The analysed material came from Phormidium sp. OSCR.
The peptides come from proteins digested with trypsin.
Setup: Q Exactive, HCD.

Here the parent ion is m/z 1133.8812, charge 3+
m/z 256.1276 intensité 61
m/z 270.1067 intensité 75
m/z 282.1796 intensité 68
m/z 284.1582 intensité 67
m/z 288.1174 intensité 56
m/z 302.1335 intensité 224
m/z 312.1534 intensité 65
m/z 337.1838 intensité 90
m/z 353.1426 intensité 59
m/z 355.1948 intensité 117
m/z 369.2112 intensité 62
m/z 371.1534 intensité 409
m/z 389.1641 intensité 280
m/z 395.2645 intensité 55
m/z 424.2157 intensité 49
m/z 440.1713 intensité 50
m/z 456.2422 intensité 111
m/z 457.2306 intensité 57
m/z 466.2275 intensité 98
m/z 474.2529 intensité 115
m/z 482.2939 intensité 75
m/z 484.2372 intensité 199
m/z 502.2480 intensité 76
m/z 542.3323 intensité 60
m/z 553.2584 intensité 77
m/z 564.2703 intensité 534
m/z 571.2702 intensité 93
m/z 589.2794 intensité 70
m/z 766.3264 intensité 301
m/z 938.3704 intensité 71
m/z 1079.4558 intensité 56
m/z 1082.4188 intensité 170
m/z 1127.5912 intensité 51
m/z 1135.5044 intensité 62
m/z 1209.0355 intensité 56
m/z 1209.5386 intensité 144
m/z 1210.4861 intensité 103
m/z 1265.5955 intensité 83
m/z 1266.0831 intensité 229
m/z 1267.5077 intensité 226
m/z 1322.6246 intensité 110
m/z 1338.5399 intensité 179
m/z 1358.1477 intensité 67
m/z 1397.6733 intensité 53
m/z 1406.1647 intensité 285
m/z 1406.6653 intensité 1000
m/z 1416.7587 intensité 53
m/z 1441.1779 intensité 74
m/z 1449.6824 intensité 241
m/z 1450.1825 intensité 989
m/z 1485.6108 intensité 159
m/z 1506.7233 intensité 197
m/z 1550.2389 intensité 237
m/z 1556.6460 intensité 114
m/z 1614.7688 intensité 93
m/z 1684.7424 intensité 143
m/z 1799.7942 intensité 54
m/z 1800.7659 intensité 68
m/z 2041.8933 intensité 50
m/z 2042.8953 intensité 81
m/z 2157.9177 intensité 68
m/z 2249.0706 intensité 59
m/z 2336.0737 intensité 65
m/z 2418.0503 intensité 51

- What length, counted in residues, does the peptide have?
  Its length is 35 residues.

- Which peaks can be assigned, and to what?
  564.2703: y6
371.1534: b4-H2O
766.3264: y8
1406.1647: y29++
389.1641: b4
1449.6824: y30++
1267.5077: y15
302.1335: b3
484.2372: b5-H2O
1338.5399: y16
1082.4188: y12
1485.6108: y17
1209.5386: y25++ isotope
1684.7424: y19
474.2529: a5
1556.6460: y18
1210.4861: y14
571.2702: b6-H2O
2042.8953: y22 isotope
502.2480: b5
270.1067: AES-H2O internal
1441.1779: y30-NH3++
938.3704: y10
589.2794: b6
282.1796: PAI internal
369.2112: ISPA internal
1135.5044: y24++
256.1276: SPA internal
542.3323: PAILF internal
288.1174: AES internal
1209.0355: y25++
395.2645: PAIL internal
2041.8933: y22

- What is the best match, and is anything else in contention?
  1. TAESISPAILFIDELDKAFAGGAGSGDSDGGTSSR 99%

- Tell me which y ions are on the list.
  y6, y8, y10, y12, y14, y15, y16, y17, y18, y19, y22, y24, y25, y29 and y30.